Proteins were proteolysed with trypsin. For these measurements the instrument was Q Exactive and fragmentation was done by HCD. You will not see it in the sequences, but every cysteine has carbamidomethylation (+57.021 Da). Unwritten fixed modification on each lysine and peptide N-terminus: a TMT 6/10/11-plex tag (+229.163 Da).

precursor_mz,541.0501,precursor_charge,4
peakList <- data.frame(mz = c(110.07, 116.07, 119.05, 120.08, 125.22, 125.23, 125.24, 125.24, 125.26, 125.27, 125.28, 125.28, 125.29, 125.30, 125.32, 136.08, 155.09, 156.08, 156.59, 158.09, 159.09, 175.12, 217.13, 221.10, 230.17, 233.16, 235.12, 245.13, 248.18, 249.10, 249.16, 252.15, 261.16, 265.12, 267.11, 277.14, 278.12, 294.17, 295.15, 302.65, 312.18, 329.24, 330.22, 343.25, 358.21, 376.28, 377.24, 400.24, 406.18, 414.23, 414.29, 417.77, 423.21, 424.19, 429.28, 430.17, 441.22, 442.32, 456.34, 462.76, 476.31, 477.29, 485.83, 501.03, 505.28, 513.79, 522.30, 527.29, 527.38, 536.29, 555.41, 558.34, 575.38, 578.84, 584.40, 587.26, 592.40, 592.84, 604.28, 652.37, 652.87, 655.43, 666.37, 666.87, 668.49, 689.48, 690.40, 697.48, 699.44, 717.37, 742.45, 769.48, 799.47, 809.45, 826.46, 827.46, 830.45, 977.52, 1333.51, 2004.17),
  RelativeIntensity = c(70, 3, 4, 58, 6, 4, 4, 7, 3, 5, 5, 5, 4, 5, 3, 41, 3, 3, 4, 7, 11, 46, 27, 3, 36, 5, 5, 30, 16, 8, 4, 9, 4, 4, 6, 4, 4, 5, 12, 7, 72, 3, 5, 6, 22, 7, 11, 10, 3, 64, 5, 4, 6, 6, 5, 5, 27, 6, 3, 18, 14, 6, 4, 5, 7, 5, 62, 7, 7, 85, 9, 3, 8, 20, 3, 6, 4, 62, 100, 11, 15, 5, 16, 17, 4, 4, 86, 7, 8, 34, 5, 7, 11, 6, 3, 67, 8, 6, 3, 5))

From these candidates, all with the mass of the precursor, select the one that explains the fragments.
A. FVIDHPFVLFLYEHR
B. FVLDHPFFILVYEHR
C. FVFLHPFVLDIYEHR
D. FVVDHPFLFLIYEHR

D, i.e. FVVDHPFLFLIYEHR. Matched b and y ion counts: 11 for A, 9 for B, 9 for C and 19 for D.

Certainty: 99%
Peak identities: y4 604.28 | b4 690.40 | b7++ 536.29 | y2 312.18 | H immonium 110.07 | b5 827.46 | b5++ 414.23 | b8++ 592.84 | F immonium 120.08 | y1 175.12 | Y immonium 136.08 | whole tag 230.17 | y5 717.37 | int PF 245.13 | y3 441.22 | int PF-CO 217.13 | int PFL 358.21 | b6++ 462.76 | b9++ isotope 666.87 | b9++ 666.37 | b2 476.31 | y2-NH3 295.15 | a5 799.47 | b1 377.24 | b3 575.38 | int EH-H2O 249.10 | y6 830.45 | b7-H2O++ 527.29 | int PFLF 505.28 | y4++ 302.65 | y1-NH3 158.09 | b5-H2O 809.45 | y7 977.52 | int EH 267.11 | y3-H2O 423.21 | y4-NH3 587.26 | y3-NH3 424.19 | int YEH 430.17 | int FL-CO 233.16 | int HP 235.12 | y2-H2O 294.17 | y2++ 156.59 | int FL 261.16